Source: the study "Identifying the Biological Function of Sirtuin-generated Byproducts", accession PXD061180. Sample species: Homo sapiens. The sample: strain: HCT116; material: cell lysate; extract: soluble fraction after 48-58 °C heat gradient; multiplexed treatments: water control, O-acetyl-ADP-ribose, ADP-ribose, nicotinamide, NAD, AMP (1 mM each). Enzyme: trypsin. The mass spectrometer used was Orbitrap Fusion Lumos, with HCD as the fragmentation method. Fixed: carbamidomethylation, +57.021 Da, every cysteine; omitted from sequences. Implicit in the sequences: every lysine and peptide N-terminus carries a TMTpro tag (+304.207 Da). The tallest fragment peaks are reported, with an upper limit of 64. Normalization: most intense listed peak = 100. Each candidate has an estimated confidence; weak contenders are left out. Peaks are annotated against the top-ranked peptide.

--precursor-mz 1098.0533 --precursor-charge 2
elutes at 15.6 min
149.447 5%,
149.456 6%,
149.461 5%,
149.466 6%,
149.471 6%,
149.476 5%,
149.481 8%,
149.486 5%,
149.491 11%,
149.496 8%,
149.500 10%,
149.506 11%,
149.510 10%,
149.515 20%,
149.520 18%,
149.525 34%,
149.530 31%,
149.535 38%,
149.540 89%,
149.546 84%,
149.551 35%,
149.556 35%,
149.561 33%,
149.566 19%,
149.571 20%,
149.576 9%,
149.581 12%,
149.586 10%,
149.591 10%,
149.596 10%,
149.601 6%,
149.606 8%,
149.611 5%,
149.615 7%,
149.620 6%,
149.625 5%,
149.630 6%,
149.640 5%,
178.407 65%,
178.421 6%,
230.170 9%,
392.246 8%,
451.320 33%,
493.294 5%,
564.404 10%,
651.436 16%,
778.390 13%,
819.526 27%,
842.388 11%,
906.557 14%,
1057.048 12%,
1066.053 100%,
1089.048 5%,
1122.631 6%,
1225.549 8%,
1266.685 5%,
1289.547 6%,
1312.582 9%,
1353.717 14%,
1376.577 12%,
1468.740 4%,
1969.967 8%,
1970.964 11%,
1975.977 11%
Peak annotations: 451.320 -> y1 | 564.404 -> y2 | 651.436 -> y3 | 819.526 -> y5 | 906.557 -> y6 | 1122.631 -> y8 | 1266.685 -> y10 | 1353.717 -> y11 | 1468.740 -> y12 | 392.246 -> b1 | 493.294 -> b2 | 842.388 -> b5 | 1289.547 -> b10 | 1376.577 -> b11 | 778.390 -> b5-CH4SO | 1225.549 -> b10-CH4SO | 1312.582 -> b11-CH4SO | 1066.053 -> precursor-CH4SO 2+ | 1089.048 -> precursor-H2O 2+
Proposed sequence: STSM(+15.99)DSGSSESPASLK
Assignment confidence: confident
Chemical formula: C77[13C]14H153N19[15N]4O36S
Monoisotopic mass: 2194.0920 Da
Explained intensity: 28%
Bond coverage: 11 of 15
Observed mass: 2194.092 Da
Order taken from the database: S3-M4, G7-S8, S9-E10, P12-A13